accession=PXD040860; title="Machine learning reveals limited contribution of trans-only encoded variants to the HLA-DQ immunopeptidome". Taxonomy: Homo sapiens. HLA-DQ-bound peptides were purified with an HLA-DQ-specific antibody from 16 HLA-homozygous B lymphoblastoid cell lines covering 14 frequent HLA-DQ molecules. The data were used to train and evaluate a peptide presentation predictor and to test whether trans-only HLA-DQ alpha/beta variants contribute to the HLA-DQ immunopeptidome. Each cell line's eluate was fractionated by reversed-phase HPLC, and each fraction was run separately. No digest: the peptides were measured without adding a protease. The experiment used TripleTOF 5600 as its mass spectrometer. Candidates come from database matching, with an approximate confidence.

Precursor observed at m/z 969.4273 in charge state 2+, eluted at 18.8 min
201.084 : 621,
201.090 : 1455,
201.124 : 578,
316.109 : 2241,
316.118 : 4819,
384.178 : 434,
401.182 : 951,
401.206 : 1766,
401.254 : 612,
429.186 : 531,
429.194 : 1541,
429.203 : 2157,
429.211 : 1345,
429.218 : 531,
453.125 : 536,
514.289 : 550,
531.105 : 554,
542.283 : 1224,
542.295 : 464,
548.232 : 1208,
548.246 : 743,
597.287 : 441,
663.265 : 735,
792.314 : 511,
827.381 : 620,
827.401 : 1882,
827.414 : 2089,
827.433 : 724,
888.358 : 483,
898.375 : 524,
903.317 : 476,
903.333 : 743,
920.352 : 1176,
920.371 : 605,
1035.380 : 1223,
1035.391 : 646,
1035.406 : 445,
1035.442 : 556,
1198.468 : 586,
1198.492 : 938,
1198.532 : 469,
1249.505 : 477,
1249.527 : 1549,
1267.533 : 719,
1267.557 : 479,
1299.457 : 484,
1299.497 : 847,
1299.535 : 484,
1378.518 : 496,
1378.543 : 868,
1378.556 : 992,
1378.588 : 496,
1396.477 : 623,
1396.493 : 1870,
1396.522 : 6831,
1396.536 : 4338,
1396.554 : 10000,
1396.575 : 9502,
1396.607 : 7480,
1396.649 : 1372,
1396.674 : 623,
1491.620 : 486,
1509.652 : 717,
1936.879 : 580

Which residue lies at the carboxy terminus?
E, that is, glutamate.

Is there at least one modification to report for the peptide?
No modification to report.

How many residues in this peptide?
A total of 16 residues.

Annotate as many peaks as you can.
* 201.084 = b2
* 316.118 = b3
* 401.182 = internal EDR
* 401.206 = a4
* 429.194 = b4
* 514.289 = a5
* 542.283 = b5
* 548.232 = y4
* 663.265 = y5
* 792.314 = y6
* 903.333 = y7-NH3
* 920.352 = y7
* 1035.391 = y8
* 1198.468 = y9
* 1299.497 = y10
* 1378.543 = y11-H2O
* 1396.554 = y11
* 1491.620 = y12-H2O
* 1509.652 = y12

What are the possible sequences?
AEDILPTYDQEDREDE
How sure: 99%

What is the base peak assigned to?
At m/z 1396.554: y11, corresponding to the last 11 residues (PTYDQEDREDE), charge 1+.

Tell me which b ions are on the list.
b2, b3, b4 and b5.